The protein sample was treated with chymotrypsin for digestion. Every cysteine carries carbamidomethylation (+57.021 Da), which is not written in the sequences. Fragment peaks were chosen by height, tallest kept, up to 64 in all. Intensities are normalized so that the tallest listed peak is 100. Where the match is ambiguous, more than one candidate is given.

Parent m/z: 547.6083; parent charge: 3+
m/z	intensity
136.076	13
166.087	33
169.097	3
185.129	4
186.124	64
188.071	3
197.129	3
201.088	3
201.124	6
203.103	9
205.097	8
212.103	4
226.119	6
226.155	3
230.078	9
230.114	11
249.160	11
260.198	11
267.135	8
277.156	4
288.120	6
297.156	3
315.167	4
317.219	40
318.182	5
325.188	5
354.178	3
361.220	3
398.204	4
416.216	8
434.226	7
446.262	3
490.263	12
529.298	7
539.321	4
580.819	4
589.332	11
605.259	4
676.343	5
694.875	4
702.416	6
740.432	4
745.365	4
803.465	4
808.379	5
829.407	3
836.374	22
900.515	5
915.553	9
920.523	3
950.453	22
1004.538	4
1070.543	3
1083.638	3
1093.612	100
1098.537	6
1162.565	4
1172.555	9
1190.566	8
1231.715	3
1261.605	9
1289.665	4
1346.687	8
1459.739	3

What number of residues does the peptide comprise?
13 residues.

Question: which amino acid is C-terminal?
F (phenylalanine).

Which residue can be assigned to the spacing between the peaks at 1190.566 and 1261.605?
For a gap of 71.039, the match is alanine (A), with residue mass 71.037.

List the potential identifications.
YLNRECPKEALTF
Estimated probability: 0.99
Other candidates: none close

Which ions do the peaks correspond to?
166.09 -> y1; 836.37 -> b6; 136.08 -> Y immonium; 249.16 -> a2; 1172.56 -> b9-H2O; 1261.61 -> b10; 1190.57 -> b9; 267.14 -> y2; 808.38 -> a6; 676.34 -> b5; 1162.57 -> a9; 539.32 -> PKEAL internal; 277.16 -> b2; 1459.74 -> y12-H2O

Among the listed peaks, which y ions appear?
y1 and y2.

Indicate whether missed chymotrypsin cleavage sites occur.
3, C-terminal to Y1, L2 and L11.

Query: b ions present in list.
b2, b5, b6, b9 and b10.

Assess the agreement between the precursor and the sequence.
+0.1 ppm, based on a calculated m/z of 547.6082.